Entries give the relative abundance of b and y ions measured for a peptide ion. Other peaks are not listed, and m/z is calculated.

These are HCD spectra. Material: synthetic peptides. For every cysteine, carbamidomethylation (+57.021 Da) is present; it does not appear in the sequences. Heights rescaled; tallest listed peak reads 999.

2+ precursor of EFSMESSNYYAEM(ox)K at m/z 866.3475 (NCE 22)
pic 147.113 / 83 (y1)
pic 277.118 / 213 (b2)
pic 294.148 / 256 (y2)
pic 364.150 / 245 (b3)
pic 423.191 / 236 (y3)
pic 494.228 / 506 (y4)
pic 495.191 / 49 (b4)
pic 619.256 / 53 (y10²⁺)
pic 624.233 / 164 (b5)
pic 657.291 / 430 (y5)
pic 684.776 / 93 (y11²⁺)
pic 711.265 / 77 (b6)
pic 728.292 / 276 (y12²⁺)
pic 798.297 / 21 (b7)
pic 801.826 / 66 (y13²⁺)
pic 820.355 / 244 (y6)
pic 912.340 / 20 (b8)
pic 934.398 / 216 (y7)
pic 1021.430 / 431 (y8)
pic 1075.404 / 101 (b9)
pic 1108.462 / 999 (y9)
pic 1237.504 / 622 (y10)
pic 1309.504 / 44 (b11)
pic 1368.545 / 195 (y11)
pic 1438.547 / 75 (b12)
pic 1455.577 / 376 (y12)
pic 1585.582 / 15 (b13)
pic 1602.645 / 46 (y13)

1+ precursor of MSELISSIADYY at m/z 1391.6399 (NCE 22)
pic 461.206 / 173 (b4)
pic 574.291 / 351 (b5)
pic 644.293 / 60 (y5)
pic 661.323 / 216 (b6)
pic 731.325 / 116 (y6)
pic 748.355 / 357 (b7)
pic 818.357 / 380 (y7)
pic 861.439 / 517 (b8)
pic 931.441 / 138 (y8)
pic 932.476 / 403 (b9)
pic 1044.525 / 39 (y9)
pic 1047.503 / 923 (b10)
pic 1210.566 / 999 (b11)

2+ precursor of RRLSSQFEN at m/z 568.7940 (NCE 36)
pic 133.061 / 328 (y1)
pic 257.166 / 27 (b4²⁺)
pic 262.103 / 61 (y2)
pic 300.682 / 107 (b5²⁺)
pic 313.210 / 43 (b2)
pic 364.712 / 343 (b6²⁺)
pic 409.172 / 33 (y3)
pic 426.294 / 25 (b3)
pic 438.246 / 217 (b7²⁺)
pic 502.767 / 999 (b8²⁺)
pic 600.358 / 92 (b5)
pic 728.416 / 112 (b6)

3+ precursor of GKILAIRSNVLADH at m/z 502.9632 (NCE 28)
pic 156.077 / 237 (y1)
pic 186.124 / 457 (b2)
pic 271.104 / 95 (y2)
pic 299.208 / 183 (b3)
pic 342.141 / 61 (y3)
pic 376.761 / 6 (b7²⁺)
pic 412.292 / 53 (b4)
pic 420.277 / 8 (b8²⁺)
pic 455.225 / 45 (y4)
pic 456.238 / 28 (y8²⁺)
pic 483.329 / 22 (b5)
pic 512.780 / 93 (y9²⁺)
pic 526.832 / 23 (b10²⁺)
pic 548.299 / 387 (y10²⁺)
pic 554.293 / 13 (y5)
pic 583.374 / 8 (b11²⁺)
pic 604.841 / 899 (y11²⁺)
pic 661.383 / 999 (y12²⁺)
pic 676.406 / 35 (b13²⁺)
pic 755.368 / 8 (y7)
pic 1052.657 / 21 (b10)
pic 1095.591 / 8 (y10)

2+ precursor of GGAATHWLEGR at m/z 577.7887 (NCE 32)
pic 115.050 / 21 (b2)
pic 175.119 / 81 (y1)
pic 186.087 / 349 (b3)
pic 232.140 / 506 (y2)
pic 257.124 / 172 (b4)
pic 358.172 / 98 (b5)
pic 361.183 / 193 (y3)
pic 399.206 / 567 (y6²⁺)
pic 449.730 / 269 (y7²⁺)
pic 474.267 / 460 (y4)
pic 485.249 / 211 (y8²⁺)
pic 495.231 / 188 (b6)
pic 520.767 / 165 (y9²⁺)
pic 549.278 / 109 (y10²⁺)
pic 660.346 / 999 (y5)
pic 681.310 / 126 (b7)
pic 794.394 / 68 (b8)
pic 797.405 / 645 (y6)
pic 898.453 / 393 (y7)
pic 923.437 / 103 (b9)
pic 969.490 / 103 (y8)
pic 980.458 / 16 (b10)
pic 1040.527 / 12 (y9)